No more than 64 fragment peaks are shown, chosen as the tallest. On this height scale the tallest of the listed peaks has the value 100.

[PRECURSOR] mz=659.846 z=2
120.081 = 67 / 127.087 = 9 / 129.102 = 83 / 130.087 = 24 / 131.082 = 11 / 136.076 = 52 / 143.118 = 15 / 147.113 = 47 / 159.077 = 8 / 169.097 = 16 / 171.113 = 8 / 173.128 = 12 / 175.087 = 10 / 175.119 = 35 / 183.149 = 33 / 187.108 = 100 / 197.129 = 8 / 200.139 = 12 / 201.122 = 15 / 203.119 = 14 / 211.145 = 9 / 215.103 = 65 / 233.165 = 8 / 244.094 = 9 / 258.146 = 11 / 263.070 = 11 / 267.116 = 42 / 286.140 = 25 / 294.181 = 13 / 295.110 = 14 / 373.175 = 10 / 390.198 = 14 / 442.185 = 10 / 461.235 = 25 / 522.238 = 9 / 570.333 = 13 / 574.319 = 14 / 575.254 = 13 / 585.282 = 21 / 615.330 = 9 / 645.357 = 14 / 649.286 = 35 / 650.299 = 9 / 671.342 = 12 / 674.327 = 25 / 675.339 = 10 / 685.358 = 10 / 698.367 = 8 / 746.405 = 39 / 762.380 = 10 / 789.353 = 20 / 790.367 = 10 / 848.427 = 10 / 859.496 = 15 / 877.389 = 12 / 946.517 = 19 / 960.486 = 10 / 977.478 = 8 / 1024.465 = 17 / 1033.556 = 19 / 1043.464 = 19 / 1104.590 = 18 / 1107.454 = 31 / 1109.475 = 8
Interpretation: DVASSITAIANEK, near certain, 99%
Modifications: none; Molecular formula: C55H95N15O22; Calculated monoisotopic mass: 1317.6776 Da; Backbone bonds with an ion: 10 of 12; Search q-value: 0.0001; Measured neutral mass: 1317.677 Da; Order not fixed by the main ion series: D1-V2, N11-E12
Peak annotations:
- 147.113: y1
- 390.198: y3
- 461.235: y4
- 574.319: y5
- 645.357: y6
- 746.405: y7
- 859.496: y8
- 946.517: y9
- 1033.556: y10
- 1104.590: y11
- 215.103: b2
- 286.140: b3
- 373.175: b4
- 129.102: y1-H2O
- 130.087: y1-NH3
- 187.108: a2
- 258.146: a3

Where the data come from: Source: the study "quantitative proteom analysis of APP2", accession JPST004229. The specimen is from Arabidopsis thaliana. Proteolysis: trypsin. Instrument: Orbitrap Exploris 480; fragmentation: HCD.